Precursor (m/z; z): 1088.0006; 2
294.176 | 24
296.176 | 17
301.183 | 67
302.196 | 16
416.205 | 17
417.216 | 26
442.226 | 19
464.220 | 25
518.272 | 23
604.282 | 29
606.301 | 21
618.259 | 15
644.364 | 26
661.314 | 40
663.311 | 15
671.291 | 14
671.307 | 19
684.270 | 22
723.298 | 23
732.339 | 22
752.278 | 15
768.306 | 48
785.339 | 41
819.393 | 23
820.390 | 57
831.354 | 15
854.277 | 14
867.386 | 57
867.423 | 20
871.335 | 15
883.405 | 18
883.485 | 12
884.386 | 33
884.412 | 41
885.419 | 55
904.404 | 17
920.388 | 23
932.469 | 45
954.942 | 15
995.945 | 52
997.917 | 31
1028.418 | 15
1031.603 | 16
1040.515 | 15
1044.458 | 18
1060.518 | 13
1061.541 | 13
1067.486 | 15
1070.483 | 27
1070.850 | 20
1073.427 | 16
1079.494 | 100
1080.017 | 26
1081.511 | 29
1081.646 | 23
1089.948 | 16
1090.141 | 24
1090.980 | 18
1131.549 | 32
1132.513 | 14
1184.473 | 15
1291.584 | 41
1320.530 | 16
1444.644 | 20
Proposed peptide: ALQENDNVC[+57.0215]AQLSAGSTDPGK
Confidence in the match: 0.99
Chemical formula: C87H143N27O36S; Theoretical neutral mass: 2173.9910 Da; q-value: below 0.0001; Organism: Homo sapiens; Residues whose order the peaks leave open: A1-L2, Q3-E4, N5-D6, S16-T17, P19-K21
Identified fragments: y(3) 301.18; y(4) 416.21; b(4) 442.23; y(6) 604.28; y(7) 661.31; b(6) 671.31; y(8) 732.34; b(7)-NH3 768.31; b(7) 785.34; y(9) 819.39; y(17)++ 867.39; b(8) 884.41; y(10) 932.47; y(19)++ 995.95; b(9) 1044.46; y(11) 1060.52; p-NH3++ 1079.49; y(12) 1131.55; y(13) 1291.58

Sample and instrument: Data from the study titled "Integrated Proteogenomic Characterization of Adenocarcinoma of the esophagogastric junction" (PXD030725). Derived from Homo sapiens. Experimental condition: material: esophagogastric junction tissue. Enzyme: trypsin. Run on autoflex.